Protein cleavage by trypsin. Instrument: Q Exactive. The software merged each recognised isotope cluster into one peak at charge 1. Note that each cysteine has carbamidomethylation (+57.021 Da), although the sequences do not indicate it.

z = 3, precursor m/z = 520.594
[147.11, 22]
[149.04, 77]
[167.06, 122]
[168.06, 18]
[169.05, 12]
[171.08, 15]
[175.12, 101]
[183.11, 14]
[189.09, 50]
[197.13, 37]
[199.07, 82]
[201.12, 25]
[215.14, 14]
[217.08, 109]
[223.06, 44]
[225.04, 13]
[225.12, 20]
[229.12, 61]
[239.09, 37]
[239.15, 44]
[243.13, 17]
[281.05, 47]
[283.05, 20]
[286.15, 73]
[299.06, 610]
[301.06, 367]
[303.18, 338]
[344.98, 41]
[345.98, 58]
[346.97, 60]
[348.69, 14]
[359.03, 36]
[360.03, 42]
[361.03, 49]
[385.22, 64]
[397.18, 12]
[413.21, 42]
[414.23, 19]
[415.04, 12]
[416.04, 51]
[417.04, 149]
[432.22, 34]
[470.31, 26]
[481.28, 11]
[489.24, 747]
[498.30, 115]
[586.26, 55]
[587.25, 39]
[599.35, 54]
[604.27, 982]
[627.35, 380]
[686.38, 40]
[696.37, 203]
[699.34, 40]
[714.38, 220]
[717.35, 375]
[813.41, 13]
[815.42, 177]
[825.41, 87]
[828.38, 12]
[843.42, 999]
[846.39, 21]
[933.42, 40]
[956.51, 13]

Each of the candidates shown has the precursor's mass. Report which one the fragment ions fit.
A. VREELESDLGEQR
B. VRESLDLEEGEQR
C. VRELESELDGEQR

(C)
The b and y ion matches total 9 for A, 5 for B and 14 for C.

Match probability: 99%
Fragment annotation: y1 = 175.12 | y2 = 303.18 | y3 = 432.22 | y4 = 489.24 | y5 = 604.27 | y6 = 717.35 | y7 = 846.39 | y8 = 933.42 | b3 = 385.22 | b4 = 498.30 | b5 = 627.35 | b6 = 714.38 | b7 = 843.42 | b8 = 956.51 | y2-NH3 = 286.15 | y5-H2O = 586.26 | y5-NH3 = 587.25 | y6-H2O = 699.34 | y7-H2O = 828.38 | b2-NH3 = 239.15 | b4-NH3 = 481.28 | b6-H2O = 696.37 | b6-H2O++ = 348.69 | b7-H2O = 825.41 | b7-H2O++ = 413.21 | a4 = 470.31 | a5 = 599.35 | a6 = 686.38 | a7 = 815.42 | internal-ES-CO = 189.09 | internal-ES-H2O = 199.07 | internal-LD-CO = 201.12 | internal-EL-CO = 215.14 | internal-ES = 217.08 | internal-EL-H2O = 225.12 | internal-LD = 229.12 | internal-EL = 243.13